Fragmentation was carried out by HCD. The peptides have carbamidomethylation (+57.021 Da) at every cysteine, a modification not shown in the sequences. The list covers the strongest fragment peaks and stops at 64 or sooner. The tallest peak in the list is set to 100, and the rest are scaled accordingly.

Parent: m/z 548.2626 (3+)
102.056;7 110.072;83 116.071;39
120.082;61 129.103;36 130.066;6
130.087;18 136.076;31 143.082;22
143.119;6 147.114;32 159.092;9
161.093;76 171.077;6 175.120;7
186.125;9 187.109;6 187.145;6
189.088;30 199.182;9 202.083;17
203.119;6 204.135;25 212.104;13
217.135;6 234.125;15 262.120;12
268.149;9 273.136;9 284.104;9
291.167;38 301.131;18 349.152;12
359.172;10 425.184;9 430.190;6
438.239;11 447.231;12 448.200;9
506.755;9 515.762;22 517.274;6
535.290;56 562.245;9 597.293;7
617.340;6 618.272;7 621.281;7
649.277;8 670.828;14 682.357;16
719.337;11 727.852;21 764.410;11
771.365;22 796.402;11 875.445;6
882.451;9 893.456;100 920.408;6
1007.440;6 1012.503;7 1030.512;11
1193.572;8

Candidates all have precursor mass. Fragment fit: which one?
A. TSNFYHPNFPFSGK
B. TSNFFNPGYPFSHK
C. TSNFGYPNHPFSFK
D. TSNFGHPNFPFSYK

It's A: TSNFYHPNFPFSGK.

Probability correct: 0.99
Annotation:
| m/z | ion |
|---|---|
| 893.456 | y8 |
| 110.072 | imm. H |
| 161.093 | a2 |
| 120.082 | imm. F |
| 535.290 | y5 |
| 291.167 | y3 |
| 129.103 | y1-H2O |
| 147.114 | y1 |
| 136.076 | imm. Y |
| 189.088 | b2 |
| 204.135 | y2 |
| 515.762 | y9++ |
| 771.365 | y13++ |
| 727.852 | y12++ |
| 130.087 | y1-NH3 |
| 301.131 | int(YH) |
| 202.083 | int(SN) |
| 682.357 | y6 |
| 234.125 | int(NF-CO) |
| 670.828 | y11++ |
| 212.104 | int(PN) |
| 447.231 | y8++ |
| 349.152 | int(SNF) |
| 262.120 | int(NF) |
| 719.337 | y12-NH3++ |
| 1030.512 | y9 |
| 796.402 | y7 |
| 438.239 | y4 |
| 359.172 | int(PNF) |
| 506.755 | y9-H2O++ |
| 562.245 | int(NFYH) |
| 425.184 | int(NFY) |
| 273.136 | int(YH-CO) |
| 268.149 | y5++ |
| 448.200 | int(FYH) |
| 186.125 | y2-H2O |
| 1193.572 | y10 |
| 597.293 | y10++ |
| 1012.503 | y9-H2O |
| 187.109 | y2-NH3 |
| 875.445 | y8-H2O |
| 517.274 | y5-H2O |
| 171.077 | b2-H2O |